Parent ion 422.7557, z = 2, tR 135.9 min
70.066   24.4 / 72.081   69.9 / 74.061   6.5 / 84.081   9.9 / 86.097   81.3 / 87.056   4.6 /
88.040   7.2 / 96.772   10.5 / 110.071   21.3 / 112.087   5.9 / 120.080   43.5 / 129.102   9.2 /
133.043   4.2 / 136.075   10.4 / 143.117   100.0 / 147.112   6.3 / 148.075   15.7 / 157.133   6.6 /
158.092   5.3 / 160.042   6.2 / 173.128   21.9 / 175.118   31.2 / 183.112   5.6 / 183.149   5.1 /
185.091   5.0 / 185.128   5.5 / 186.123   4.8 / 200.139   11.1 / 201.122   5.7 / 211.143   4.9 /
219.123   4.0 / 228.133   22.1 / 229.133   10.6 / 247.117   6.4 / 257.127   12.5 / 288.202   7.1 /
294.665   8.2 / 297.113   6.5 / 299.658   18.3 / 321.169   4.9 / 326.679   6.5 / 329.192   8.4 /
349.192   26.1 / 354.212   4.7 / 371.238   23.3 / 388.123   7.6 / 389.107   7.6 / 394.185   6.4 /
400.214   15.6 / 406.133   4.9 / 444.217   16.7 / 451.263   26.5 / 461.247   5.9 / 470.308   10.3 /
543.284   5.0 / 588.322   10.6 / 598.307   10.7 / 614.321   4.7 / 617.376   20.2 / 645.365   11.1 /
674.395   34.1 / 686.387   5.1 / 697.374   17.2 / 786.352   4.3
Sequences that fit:
1. (cam)-LGFVPVR (85%)
2. something unlisted (15%)
Molecular formula: C40H65N11O9
Theoretical neutral mass: 843.4967 Da
Explained intensity: 53%
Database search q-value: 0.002
Peak annotations:
70.066   24.4 Imm-P / 72.081   69.9 Imm-V / 74.061   6.5 unknown / 84.081   9.9 unknown / 86.097   81.3 Imm-L/I / 87.056   4.6 unknown /
88.040   7.2 unknown / 96.772   10.5 unknown / 110.071   21.3 unknown / 112.087   5.9 Imm-R-NH3 / 120.080   43.5 Imm-F / 129.102   9.2 unknown /
133.043   4.2 unknown / 136.075   10.4 unknown / 143.117   100.0 a1 / 147.112   6.3 unknown / 148.075   15.7 unknown / 157.133   6.6 unknown /
158.092   5.3 y1-NH3 / 160.042   6.2 unknown / 173.128   21.9 unknown / 175.118   31.2 y1 / 183.112   5.6 unknown / 183.149   5.1 unknown /
185.091   5.0 unknown / 185.128   5.5 unknown / 186.123   4.8 unknown / 200.139   11.1 a2 / 201.122   5.7 unknown / 211.143   4.9 unknown /
219.123   4.0 unknown / 228.133   22.1 b2 / 229.133   10.6 unknown / 247.117   6.4 unknown / 257.127   12.5 unknown / 288.202   7.1 unknown /
294.665   8.2 unknown / 297.113   6.5 unknown / 299.658   18.3 unknown / 321.169   4.9 unknown / 326.679   6.5 unknown / 329.192   8.4 y6-NH3^2+ /
349.192   26.1 unknown / 354.212   4.7 y3-NH3 / 371.238   23.3 y3 / 388.123   7.6 unknown / 389.107   7.6 unknown / 394.185   6.4 unknown /
400.214   15.6 unknown / 406.133   4.9 unknown / 444.217   16.7 unknown / 451.263   26.5 unknown / 461.247   5.9 unknown / 470.308   10.3 y4 /
543.284   5.0 unknown / 588.322   10.6 unknown / 598.307   10.7 unknown / 614.321   4.7 unknown / 617.376   20.2 y5 / 645.365   11.1 unknown /
674.395   34.1 y6 / 686.387   5.1 unknown / 697.374   17.2 unknown / 786.352   4.3 unknown

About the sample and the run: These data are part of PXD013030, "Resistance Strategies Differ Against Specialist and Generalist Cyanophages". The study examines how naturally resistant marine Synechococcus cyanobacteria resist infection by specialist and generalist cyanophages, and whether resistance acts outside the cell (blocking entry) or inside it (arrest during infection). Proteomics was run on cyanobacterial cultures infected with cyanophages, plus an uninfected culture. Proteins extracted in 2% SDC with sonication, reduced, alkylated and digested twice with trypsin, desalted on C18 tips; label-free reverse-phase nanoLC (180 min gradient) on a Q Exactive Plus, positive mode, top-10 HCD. Recorded for this sample: organism: Synechococcus; treatment: cyanophage infection. The protease here was trypsin. Frag. method: HCD.